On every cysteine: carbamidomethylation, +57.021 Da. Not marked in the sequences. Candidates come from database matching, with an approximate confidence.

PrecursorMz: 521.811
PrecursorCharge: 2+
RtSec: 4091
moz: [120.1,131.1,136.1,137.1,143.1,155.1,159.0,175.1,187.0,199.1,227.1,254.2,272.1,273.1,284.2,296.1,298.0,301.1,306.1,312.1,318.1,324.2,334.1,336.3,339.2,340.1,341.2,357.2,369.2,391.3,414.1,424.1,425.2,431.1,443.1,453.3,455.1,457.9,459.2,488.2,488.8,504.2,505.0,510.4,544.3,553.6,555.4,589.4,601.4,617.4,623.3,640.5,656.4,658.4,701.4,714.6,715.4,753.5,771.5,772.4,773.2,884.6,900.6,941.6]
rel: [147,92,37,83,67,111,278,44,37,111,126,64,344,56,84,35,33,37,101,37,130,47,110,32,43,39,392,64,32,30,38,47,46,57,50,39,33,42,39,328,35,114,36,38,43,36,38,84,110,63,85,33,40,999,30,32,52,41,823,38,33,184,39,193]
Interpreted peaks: imm F 120.1, a2 131.1, y1-H2O 137.1, y1 155.1, b3-H2O 254.2, b3 272.1, y2-NH3 324.2, y2 341.2, a4 357.2, y3 488.2, b6 555.4, y4 601.4, y5 658.4, y6-H2O 753.5, y6 771.5, y6+i 772.4, y7 884.6, y8 941.6
Proposed sequence: TGLLGIFWK(+8)
Probability: 0.99
Molecular formula: C46[13C]6H79N9[15N]2O11; Theoretical neutral mass: 1041.6103 Da; Intensity explained: 60%; Cleavages seen: 8 of 8; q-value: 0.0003; Measured neutral mass: 1041.607 Da; Order taken from the database: none

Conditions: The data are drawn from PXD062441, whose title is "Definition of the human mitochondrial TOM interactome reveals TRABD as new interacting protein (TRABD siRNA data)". Organism(s): Homo sapiens. Conditions of this sample: strain: HEK293 Flp-In T-REx; material: whole cell lysate; medium: SILAC DMEM high glucose with 10% dialyzed FBS; time: 72 h after siRNA transfection; silac mix: TRABD siRNA versus non-targeting siRNA. The peptides come from proteins digested with trypsin. The instrument in this experiment was Orbitrap Ascend; ions were fragmented by HCD. MS2 resolution: low (0.5 m/z tolerance).